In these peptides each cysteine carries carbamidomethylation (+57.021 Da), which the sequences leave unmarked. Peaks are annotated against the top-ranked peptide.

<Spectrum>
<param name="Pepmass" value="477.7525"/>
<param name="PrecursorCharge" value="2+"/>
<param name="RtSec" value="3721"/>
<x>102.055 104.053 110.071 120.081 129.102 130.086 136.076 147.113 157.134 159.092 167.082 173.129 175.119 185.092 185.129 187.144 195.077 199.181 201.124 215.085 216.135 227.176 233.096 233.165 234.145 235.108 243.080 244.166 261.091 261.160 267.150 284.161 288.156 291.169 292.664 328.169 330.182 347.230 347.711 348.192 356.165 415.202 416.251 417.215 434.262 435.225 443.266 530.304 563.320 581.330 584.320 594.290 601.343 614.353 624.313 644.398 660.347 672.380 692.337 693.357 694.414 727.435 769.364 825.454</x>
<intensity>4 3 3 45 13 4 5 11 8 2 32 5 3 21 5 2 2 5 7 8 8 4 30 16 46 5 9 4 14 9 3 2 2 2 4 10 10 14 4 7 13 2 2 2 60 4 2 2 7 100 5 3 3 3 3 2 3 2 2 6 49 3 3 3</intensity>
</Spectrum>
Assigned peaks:
- a1, 102.055
- imm. M, 104.053
- imm. F, 120.081
- y1-H2O, 129.102
- y1-NH3, 130.086
- y1, 147.113
- int SI-CO, 173.129
- int SI, 201.124
- y2-H2O, 216.135
- a2, 233.096
- int IF-CO, 233.165
- y2, 234.145
- int FS, 235.108
- b2-H2O, 243.080
- b2, 261.091
- int IF, 261.160
- int SIS, 288.156
- y5 2+, 291.169
- int IFS-H2O, 330.182
- y3, 347.230
- y6 2+, 347.711
- int IFS, 348.192
- b3-H2O, 356.165
- y4-H2O, 416.251
- y4, 434.262
- int FSIS, 435.225
- y5-H2O, 563.320
- y5, 581.330
- y6, 694.414
- y7, 825.454
Best candidate: EMIFSISK (99%)
Elemental formula: C43H71N9O13S; Precursor mass error: +1.3 ppm; Share of listed intensity explained: 75%; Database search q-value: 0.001; Taxon: Cricetulus griseus; Precursor neutral mass: 953.490 Da; Order not shown by the fragments: none

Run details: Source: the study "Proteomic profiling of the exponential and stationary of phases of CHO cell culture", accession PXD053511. Sampled organism(s): Cricetulus griseus. Recorded for this sample: strain: CHO-K1GS (non-antibody producing); material: cell pellet; medium: CD FortiCHO with 4 mM L-glutamine; treatment: cycloheximide before harvest; dose: 100 µg/ml for 5 min; time: 96 h (exponential phase). Proteins were cut into peptides with trypsin. Data were collected with HCD fragmentation on Orbitrap Eclipse.